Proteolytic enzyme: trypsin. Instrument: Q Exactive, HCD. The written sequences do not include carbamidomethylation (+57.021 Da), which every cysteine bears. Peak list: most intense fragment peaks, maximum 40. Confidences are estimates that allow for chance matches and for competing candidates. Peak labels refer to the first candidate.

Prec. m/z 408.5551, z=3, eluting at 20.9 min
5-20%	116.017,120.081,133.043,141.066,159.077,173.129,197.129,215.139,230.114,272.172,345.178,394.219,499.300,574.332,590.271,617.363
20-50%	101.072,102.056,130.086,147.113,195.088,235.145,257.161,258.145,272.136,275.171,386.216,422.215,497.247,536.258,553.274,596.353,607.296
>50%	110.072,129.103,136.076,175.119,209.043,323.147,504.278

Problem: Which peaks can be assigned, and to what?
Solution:
147.113 y1 +K
275.171 y2 +Q
504.278 y4 +TQ
617.363 y5 +L
195.088 b2 +HG
323.147 b4 +AG
422.215 b5 +V
536.258 b6 +N
607.296 b7 +A
129.103 y1-H2O
130.086 y1-NH3
257.161 y2-H2O
258.145 y2-NH3
590.271 b7-NH3
394.219 a5
101.072 imm Q
110.072 imm H

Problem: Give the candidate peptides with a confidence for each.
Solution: HGAGVNALTQQK 0.99

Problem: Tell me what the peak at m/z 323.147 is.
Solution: The ion observed at m/z 323.147 is b4. It represents the first 4 residues (HGAG), charge 1+.

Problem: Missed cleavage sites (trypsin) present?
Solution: No site was missed.

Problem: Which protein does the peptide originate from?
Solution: ANK_REP_REGION domain-containing protein (BOX15_Mlig001678g5, A0A267H5D2), residues 731 to 742 (other genes whose proteins hold it: 5).